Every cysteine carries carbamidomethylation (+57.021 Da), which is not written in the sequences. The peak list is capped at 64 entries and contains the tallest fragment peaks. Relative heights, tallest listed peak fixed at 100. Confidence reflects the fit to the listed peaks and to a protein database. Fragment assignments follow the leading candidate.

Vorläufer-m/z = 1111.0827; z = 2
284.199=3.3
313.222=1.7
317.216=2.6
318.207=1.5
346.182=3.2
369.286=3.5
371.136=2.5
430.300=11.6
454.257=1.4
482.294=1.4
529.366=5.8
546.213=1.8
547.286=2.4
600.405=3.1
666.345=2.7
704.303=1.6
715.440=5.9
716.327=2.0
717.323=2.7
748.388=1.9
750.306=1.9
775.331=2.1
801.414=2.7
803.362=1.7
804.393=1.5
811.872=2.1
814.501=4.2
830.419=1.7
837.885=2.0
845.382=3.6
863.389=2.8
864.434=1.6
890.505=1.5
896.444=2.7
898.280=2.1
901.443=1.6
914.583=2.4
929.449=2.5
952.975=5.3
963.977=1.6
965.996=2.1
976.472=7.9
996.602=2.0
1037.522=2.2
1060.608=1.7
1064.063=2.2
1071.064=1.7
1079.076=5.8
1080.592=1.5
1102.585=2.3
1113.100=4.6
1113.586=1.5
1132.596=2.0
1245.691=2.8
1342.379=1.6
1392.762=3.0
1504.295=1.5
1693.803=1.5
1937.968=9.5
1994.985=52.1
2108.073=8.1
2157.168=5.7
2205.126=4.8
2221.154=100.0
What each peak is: 284.199 is b3+; 317.216 is y3+; 430.300 is y4+; 529.366 is y5+; 600.405 is y6+; 666.345 is b7+; 715.440 is y7+; 814.501 is y8+; 864.434 is y16++; 976.472 is b9+; 996.602 is y10-CH4SO+; 1060.608 is y10+; 1079.076 is precursor-CH4SO++; 1102.585 is precursor-NH3++; 1245.691 is y12+; 1392.762 is y13+; 1937.968 is y18+; 1994.985 is y19+; 2108.073 is y20+; 2221.154 is precursor+
Proposed peptide: IIGIN[-17.0265]GDYFANM[+15.9949]VVDAVLAVK
Chance of being right: 70%
Measured neutral mass: 2220.151 Da

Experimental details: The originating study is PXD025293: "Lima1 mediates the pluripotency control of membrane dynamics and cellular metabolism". Species: Mus musculus. The sample: treatment: proximity-dependent biotinylation of Lima1 interactors; extract: anti-biotin antibody enrichment of biotinylated peptides. Proteins were cut into peptides with trypsin. Analysis was carried out on timsTOF Pro. The software merged each recognised isotope cluster into one peak at charge 1.